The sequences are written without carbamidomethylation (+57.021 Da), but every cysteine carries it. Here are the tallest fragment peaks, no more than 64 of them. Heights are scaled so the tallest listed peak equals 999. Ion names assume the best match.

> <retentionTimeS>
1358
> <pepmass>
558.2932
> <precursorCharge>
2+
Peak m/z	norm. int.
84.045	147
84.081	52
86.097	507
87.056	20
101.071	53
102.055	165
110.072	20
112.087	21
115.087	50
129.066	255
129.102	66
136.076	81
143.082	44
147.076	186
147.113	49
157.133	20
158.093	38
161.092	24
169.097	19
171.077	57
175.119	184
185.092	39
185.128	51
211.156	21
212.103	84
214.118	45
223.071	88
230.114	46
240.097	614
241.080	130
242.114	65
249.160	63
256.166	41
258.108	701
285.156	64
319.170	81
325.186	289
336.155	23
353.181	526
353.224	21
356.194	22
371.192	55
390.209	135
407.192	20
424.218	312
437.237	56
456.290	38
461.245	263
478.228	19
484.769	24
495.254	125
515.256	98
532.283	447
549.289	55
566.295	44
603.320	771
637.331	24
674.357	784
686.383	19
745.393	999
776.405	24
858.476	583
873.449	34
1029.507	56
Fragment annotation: 175.119 -> y1 +R, 319.170 -> y3 +GS, 390.209 -> y4 +A, 461.245 -> y5 +A, 532.283 -> y6 +A, 603.320 -> y7 +A, 674.357 -> y8 +A, 745.393 -> y9 +A, 858.476 -> y10 +I, 258.108 -> b2 +EQ, 371.192 -> b3 +I, 158.093 -> y1-NH3, 515.256 -> y6-NH3, 484.769 -> y11-H2O^2, 240.097 -> b2-H2O, 241.080 -> b2-NH3, 353.181 -> b3-H2O, 424.218 -> b4-H2O, 495.254 -> b5-H2O, 566.295 -> b6-H2O, 637.331 -> b7-H2O, 102.055 -> a1, 230.114 -> a2, 549.289 -> p-H2O^2, 115.087 -> internal-AA-CO, 129.066 -> internal-AG, 143.082 -> internal-AA, 157.133 -> internal-IA-CO, 185.128 -> internal-IA, 214.118 -> internal-AAA, 256.166 -> internal-IAA, 285.156 -> internal-AAAA, 84.045 -> immonium E-H2O, 86.097 -> immonium L/I, 101.071 -> immonium Q, 112.087 -> immonium R-NH3
Plausible peptides:
  EQIAAAAAAGSR: secure
PTMs: none; Calculated monoisotopic mass: 1114.5731 Da; Precursor error: -1.1 ppm; Matched intensity: 85%; Bonds covered: 9 of 11; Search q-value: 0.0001; From protein: 40S ribosomal protein S25 (TGGT1_231140, S7V273); Taxon: Toxoplasma gondii; Measured neutral mass: 1114.572 Da; Residues whose order the peaks leave open: E1-Q2, G10-S11

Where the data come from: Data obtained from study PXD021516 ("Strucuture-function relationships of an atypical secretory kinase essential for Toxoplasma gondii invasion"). Sample source (organism): Toxoplasma gondii GT1. The protein sample was treated with trypsin for digestion. The experiment used Q Exactive Plus as its mass spectrometer.